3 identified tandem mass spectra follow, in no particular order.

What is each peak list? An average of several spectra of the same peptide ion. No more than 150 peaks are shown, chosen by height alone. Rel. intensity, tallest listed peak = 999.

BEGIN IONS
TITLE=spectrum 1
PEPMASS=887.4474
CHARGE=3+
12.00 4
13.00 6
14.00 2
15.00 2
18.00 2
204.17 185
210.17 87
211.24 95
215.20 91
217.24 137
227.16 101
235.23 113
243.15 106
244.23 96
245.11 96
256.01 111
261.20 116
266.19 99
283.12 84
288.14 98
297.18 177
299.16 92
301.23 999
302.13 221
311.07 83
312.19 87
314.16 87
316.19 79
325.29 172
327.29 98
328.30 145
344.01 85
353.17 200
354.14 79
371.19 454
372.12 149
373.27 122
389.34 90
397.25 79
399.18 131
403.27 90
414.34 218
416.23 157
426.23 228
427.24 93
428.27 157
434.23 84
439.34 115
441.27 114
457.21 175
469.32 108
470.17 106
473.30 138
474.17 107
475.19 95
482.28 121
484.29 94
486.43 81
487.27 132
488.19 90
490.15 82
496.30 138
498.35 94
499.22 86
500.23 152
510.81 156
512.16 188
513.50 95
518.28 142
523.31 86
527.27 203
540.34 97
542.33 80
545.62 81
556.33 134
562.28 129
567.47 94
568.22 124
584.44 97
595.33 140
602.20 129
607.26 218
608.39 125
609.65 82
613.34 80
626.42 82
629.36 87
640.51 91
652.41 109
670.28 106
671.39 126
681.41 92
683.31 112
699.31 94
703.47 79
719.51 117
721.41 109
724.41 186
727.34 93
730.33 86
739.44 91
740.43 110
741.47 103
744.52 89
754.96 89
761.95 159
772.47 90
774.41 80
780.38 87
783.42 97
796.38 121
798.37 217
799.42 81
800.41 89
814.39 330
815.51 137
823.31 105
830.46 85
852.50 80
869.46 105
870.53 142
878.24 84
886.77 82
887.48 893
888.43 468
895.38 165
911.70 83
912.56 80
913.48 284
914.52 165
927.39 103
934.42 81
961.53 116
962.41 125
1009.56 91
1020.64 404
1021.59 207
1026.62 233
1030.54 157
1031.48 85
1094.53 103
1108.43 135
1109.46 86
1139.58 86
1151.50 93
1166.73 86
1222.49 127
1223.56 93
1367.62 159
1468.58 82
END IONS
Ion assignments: y(2)+ +GK 204.17, y(3)+ +P 301.23, y(4)+ +L 414.34, y(6)+ +YF 724.41, y(7)+ +Q 852.50, y(9)+ +PA 1020.64, y(12)+ +TDM 1367.62, b(3)+ +IVD 328.30, b(4)+ +A 399.18, b(5)+ +Q 527.27, b(6)+ +G 584.44, b(7)+ +N[Deamidated] 699.31, b(8)+ +D 814.39, b(9)+ +V 913.48, b(10)+ +L 1026.62, b(11)+ +I 1139.58, b(17)++ 869.46, y(4)-NH3+ 397.25, b(8)-H2O+ 796.38, b(10)-NH3+ 1009.56, a(4)+ 371.19, a(7)+ 671.39, b(8)+ 13C 815.51, b(9)+ 13C 914.52, y(9)+ 13C 1021.59
Putative peptide: IVDAQGN[Deamidated]DVLIPGTDMPAQYFLPGK
Confidence: confident, 99%
Modified residues: deamidation on N7
Residues the ladder does not order: I1-D3, P12-G13, T14-M16, Y20-F21, G24-K25

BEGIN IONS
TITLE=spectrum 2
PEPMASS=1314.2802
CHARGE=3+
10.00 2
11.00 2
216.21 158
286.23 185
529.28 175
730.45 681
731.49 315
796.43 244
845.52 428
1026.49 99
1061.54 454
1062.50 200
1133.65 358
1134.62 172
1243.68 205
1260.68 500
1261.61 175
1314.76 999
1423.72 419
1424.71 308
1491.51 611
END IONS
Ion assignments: y(5)++ 216.21, y(8)+ +ISV 730.45, y(9)+ +D 845.52, y(11)+ +TD 1061.54, y(13)+ +QA 1260.68, y(14)+ +Y 1423.72, b(3)+ +DVA 286.23, b(5)+ +QD 529.28, y(28)-H2O+++ 1026.49, y(27)++ or b(27)++ 1491.51, y(8)+ 13C 731.49, y(11)+ 13C 1062.50, y(13)+ 13C 1261.61, y(14)+ 13C 1424.71
Putative peptide: DVAQDGSSSLPYTPEHAFTLWSQYQATDDISVGAGAR
Confidence: probable, 90%
Modified residues: none
Residues the ladder does not order: D1-A3, Q4-D5, G6-Q23, Q25-A26, T27-D28, I30-V32, G33-R37

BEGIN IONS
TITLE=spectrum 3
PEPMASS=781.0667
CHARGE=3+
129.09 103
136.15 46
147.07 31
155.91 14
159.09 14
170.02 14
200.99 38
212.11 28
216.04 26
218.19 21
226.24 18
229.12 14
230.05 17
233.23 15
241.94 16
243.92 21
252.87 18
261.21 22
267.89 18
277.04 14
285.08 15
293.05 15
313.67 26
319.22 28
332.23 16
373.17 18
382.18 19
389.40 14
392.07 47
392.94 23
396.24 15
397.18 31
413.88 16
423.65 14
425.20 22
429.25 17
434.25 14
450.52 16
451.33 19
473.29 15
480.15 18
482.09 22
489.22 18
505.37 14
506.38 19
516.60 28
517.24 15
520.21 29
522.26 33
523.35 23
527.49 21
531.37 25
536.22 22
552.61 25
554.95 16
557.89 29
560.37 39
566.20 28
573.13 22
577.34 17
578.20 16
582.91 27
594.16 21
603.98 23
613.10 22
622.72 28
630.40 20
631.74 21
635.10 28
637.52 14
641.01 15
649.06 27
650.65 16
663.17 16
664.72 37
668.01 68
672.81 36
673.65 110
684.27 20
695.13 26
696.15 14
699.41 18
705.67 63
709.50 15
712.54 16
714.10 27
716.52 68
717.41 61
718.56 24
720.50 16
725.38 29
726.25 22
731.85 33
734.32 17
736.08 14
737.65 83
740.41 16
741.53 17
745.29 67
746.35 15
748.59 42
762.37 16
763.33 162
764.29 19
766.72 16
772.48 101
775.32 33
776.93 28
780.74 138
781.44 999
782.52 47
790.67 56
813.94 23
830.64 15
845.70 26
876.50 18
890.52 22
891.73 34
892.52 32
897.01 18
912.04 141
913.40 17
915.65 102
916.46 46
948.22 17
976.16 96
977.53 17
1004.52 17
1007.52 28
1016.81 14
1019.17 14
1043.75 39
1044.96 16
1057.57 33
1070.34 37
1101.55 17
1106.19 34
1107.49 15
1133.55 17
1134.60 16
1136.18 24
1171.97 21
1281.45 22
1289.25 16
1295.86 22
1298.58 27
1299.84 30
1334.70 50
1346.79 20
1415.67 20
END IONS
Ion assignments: y(1)+ +K 147.07, y(2)+ +A 218.19, y(3)+ +T 319.22, y(5)+ +QL 560.37, y(7)+ +GV 716.52, y(9)+ +AQ 915.65, y(10)+ +K 1043.75, y(11)++ +Y 603.98, y(13)+ +GA 1334.70, y(13)++ 668.01, y(14)++ +N[Deamidated] 725.38, y(21)+++ 737.65, b(2)+ +MP 229.12, b(3)+ +Y 392.07, b(4)+ +K 520.21, b(5)+ +G 577.34, b(7)+ +SV 763.33, b(9)+ +EN[Deamidated] 1007.52, b(12)+ +GAY 1298.58, b(13)++ +K 714.10, b(17)++ 891.73, y(1)-H2O+ 129.09, precursor-H2O+++ 775.32, imm. Y 136.15, b(7)+ 13C 764.29, y(9)+ 13C 916.46
Putative peptide: MPYKGSVEN[Deamidated]GAYKAQGVQLTAK
Confidence: confident, 99%
Modified residues: deamidation on N9
Residues the ladder does not order: S6-V7, G10-A11, A14-Q15, G16-V17, Q18-L19

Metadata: Material from Escherichia coli was analysed. Fragmentation | HCD. Expect fragment mass errors of up to 0.5 m/z.